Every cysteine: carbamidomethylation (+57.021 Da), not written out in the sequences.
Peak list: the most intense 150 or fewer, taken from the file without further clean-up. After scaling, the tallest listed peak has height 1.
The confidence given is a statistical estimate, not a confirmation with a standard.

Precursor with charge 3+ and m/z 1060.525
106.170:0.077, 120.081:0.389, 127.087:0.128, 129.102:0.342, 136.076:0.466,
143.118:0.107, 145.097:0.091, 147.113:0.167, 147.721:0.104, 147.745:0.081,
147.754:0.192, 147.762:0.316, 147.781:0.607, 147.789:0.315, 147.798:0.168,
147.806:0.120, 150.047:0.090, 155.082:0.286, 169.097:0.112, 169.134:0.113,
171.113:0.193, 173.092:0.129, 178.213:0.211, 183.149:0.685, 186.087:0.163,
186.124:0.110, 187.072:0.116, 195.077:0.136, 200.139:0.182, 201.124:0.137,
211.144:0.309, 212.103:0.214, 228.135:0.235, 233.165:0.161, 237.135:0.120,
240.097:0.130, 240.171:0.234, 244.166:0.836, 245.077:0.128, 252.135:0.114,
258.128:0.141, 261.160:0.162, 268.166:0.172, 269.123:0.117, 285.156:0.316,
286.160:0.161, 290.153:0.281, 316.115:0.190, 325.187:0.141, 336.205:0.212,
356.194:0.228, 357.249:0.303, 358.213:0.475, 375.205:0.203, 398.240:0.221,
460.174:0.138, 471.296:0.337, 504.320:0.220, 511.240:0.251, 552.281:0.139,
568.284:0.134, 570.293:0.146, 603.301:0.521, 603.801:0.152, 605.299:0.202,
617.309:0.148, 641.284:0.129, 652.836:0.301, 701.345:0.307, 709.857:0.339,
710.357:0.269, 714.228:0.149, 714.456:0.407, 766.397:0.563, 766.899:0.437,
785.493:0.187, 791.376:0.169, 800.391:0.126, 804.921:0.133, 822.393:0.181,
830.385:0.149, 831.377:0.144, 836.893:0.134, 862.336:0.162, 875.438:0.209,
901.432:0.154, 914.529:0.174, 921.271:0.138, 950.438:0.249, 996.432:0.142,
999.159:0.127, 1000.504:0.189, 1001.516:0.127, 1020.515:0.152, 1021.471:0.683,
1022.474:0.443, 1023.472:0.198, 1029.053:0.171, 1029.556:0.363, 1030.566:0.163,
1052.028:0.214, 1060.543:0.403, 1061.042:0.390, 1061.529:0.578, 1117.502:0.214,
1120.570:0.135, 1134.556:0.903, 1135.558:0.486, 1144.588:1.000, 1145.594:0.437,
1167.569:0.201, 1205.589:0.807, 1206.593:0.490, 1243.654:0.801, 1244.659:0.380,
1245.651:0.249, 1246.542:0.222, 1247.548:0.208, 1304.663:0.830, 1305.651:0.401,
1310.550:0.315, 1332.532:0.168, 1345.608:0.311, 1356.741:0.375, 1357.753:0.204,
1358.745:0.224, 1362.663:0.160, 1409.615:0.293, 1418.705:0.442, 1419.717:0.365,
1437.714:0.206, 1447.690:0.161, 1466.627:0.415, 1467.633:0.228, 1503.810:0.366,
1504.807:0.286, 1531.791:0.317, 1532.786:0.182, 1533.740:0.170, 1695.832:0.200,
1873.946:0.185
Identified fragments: 147.113: y1, 244.166: y2, 357.249: y3, 504.320: y4, 714.456: y6, 785.493: y7, 914.529: y8, 1029.556: y9, 1144.588: y10, 1243.654: y11, 1356.741: y12, 1503.810: y13, 375.205: b3, 605.299: b5, 791.376: b6, 1310.550: b11, 1409.615: b12, 1466.627: b13, 129.102: y1-18, 258.128: b2-18, 830.385: b7-18, 831.377: b7-17, 1117.502: b10-64, 1246.542: b11-64, 1345.608: b12-64, 268.166: GPI internal, 316.115: GEE internal, 358.213: PIF internal, 471.296: PIFL internal, 120.081: imm F, 1030.566: y9 isotope, 1145.594: y10 isotope, 1244.659: y11 isotope, 1245.651: y11 2nd isotope, 1247.548: b11-64 isotope, 1357.753: y12 isotope, 1358.745: y12 2nd isotope, 1467.633: b13 isotope, 1504.807: y13 isotope
Best hit: KM[+15.9949]VTEWGM[+15.9949]GEEVGPIFLVDDEAPIFLPK
Assignment confidence: 0.95
Runners-up: none found
Modifications: oxidation on M2 and oxidation on M8
Calculated monoisotopic mass: 3178.5607 Da
Precursor neutral mass: 3178.553 Da
Order taken from the database: K1-V3, T4-E5, G7-E11, P14-I15, P23-I24

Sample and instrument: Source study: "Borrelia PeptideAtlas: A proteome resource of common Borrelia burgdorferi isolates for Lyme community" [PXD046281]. The specimen is from Borreliella burgdorferi. The sample: run type: fraction series; strain: B31-5A4; extract: total proteome, high pH reversed-phase fractionation; fraction: fraction 4.